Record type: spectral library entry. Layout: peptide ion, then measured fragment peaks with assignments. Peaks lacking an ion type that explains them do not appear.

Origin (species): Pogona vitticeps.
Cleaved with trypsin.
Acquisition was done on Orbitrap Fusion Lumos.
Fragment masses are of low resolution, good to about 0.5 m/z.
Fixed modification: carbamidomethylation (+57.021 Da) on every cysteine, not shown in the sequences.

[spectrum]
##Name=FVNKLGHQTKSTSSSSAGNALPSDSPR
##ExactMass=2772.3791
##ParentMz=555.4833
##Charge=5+
          MZ         Int.          Ion
======================================
      966.70           17     b(19) 2+
      909.70           33     b(18) 2+
      836.63           11 b(16)-H2O 2+
      762.71           10     y(23) 3+
      758.48           17 b(14) 2+ or y(16)-H2O 2+
      668.71           24     b(20) 3+
      658.43          100         y(6)
      640.45           10     y(6)-H2O
      617.56           10     y(19) 3+
      561.33           21         y(5)
      359.33           14         y(3)
      219.25           10         a(2)
Match probability: 99%